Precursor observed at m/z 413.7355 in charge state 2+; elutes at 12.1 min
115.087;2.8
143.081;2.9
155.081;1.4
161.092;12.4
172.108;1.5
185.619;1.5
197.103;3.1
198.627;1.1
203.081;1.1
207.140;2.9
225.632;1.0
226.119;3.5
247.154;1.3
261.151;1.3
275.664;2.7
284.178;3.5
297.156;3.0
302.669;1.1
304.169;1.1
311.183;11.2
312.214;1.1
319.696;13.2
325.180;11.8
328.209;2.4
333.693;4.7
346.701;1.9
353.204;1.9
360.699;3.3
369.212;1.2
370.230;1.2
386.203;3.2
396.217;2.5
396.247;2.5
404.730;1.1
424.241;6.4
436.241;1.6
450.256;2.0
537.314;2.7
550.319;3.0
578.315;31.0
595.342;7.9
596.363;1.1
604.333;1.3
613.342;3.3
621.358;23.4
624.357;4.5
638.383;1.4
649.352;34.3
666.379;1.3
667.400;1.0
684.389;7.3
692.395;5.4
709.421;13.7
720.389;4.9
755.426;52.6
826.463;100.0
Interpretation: GRRAPGAAA
Assignment confidence: confident
Calculated mass: 825.4569 Da
Matched intensity: 58%
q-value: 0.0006
Protein: Neogenin (NEO1, Q92859)
Residues: 25-33
Protein's organism: Homo sapiens
Precursor neutral mass: 825.456 Da
Order not shown by the fragments: G1-R2, P5-G6
Ion assignments:
* 826.46 = parent
* 649.35 = b7-17
* 578.32 = b6-17
* 161.09 = y2
* 325.18 = b7-17^2
* 595.34 = b6
* 424.24 = b4-17
* 720.39 = b8-17
* 333.69 = b7^2
* 226.12 = internal APG
* 360.70 = b8-17^2
* 613.34 = y7
* 386.20 = y5
* 197.10 = b2-17
* 297.16 = internal APGA
* 143.08 = y2-18
* 353.20 = b3-17
* 638.38 = a7
* 666.38 = b7
* 261.15 = b5-17^2
* 369.21 = b8^2
* 370.23 = b3
* 404.73 = parent-18^2

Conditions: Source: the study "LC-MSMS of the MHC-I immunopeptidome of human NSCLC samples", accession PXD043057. Taxonomy: Homo sapiens. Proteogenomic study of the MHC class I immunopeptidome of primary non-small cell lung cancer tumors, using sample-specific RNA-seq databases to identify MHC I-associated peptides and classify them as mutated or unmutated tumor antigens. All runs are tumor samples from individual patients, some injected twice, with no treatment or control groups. Sample details: material: lung tumor tissue; clinical group: non-small cell lung carcinoma; extract: MHC class I immunoprecipitation (W6/32), eluted peptides. No digest: the peptides were measured without adding a protease. The peptides were measured on orbitrap.